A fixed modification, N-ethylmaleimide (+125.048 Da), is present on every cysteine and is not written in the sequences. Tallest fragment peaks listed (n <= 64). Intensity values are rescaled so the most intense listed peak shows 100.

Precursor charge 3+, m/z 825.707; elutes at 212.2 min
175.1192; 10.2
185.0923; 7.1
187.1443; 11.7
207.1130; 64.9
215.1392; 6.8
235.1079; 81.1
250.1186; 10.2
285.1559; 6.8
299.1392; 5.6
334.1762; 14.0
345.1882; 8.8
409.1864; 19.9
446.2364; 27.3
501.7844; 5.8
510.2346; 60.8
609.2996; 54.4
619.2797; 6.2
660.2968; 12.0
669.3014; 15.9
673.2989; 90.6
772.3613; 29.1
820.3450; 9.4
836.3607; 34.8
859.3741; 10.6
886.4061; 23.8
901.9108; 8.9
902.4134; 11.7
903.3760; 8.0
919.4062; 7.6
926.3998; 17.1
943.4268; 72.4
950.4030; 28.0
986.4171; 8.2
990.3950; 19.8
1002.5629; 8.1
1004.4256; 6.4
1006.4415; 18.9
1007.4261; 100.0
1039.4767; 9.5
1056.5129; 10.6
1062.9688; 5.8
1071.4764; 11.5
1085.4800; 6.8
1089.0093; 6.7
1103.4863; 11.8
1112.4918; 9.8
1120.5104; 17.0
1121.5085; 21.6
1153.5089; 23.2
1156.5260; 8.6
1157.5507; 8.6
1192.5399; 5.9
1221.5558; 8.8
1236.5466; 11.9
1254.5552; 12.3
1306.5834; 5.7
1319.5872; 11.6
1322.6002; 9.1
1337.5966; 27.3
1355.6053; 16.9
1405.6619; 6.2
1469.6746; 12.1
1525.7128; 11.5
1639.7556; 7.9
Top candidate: YAVSWDHFFTTLGNYYTSM(+15.99)R
Confidence: very strong
Protein: Nuclear pore complex protein Nup205 (Nup205, Q8IQV9)
Protein positions: 555-574
Organism: Drosophila melanogaster
Precursor neutral mass: 2474.099 Da
Residues whose order the peaks leave open: S4-H7, S18-M19
Fragment annotation: 175.1192 -> y1 +R | 409.1864 -> y3 +SM(+15.99) | 510.2346 -> y4 +T | 673.2989 -> y5 +Y | 836.3607 -> y6 +Y | 950.4030 -> y7 +N | 1007.4261 -> y8 +G | 1120.5104 -> y9 +L | 1221.5558 -> y10 +T | 1322.6002 -> y11 +T | 1469.6746 -> y12 +F | 1071.4764 -> y17^2 | 1156.5260 -> y19^2 +AV | 235.1079 -> b2 +YA | 334.1762 -> b3 +V | 859.3741 -> b7 | 1006.4415 -> b8 +F | 1153.5089 -> b9 +F | 1254.5552 -> b10 +T | 1355.6053 -> b11 +T | 1525.7128 -> b13 +LG | 1639.7556 -> b14 +N | 901.9108 -> b15^2 +Y | 345.1882 -> y3-CH4SO | 446.2364 -> y4-CH4SO | 609.2996 -> y5-CH4SO | 772.3613 -> y6-CH4SO | 886.4061 -> y7-CH4SO | 943.4268 -> y8-CH4SO | 990.3950 -> y8-NH3 | 1056.5129 -> y9-CH4SO | 1103.4863 -> y9-NH3 | 926.3998 -> y15-NH3^2 | 1039.4767 -> y17-CH4SO^2 | 1062.9688 -> y17-NH3^2 | 1112.4918 -> y18-NH3^2 | 1236.5466 -> b10-H2O | 1337.5966 -> b11-H2O | 669.3014 -> b11-H2O^2 | 207.1130 -> a2 | 187.1443 -> int(TL-CO) | 215.1392 -> int(TL) | 285.1559 -> int(LGN) | 902.4134 -> b15^2 iso1 | 1121.5085 -> y9 iso1

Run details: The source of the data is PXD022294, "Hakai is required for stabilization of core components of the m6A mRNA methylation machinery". The sample was obtained from Drosophila melanogaster. Experimental condition: strain: S2R+; material: cells; genotype: control knockdown (lacZ dsRNA). Protein cleavage by trypsin. Instrument = Q Exactive Plus; fragmentation = HCD.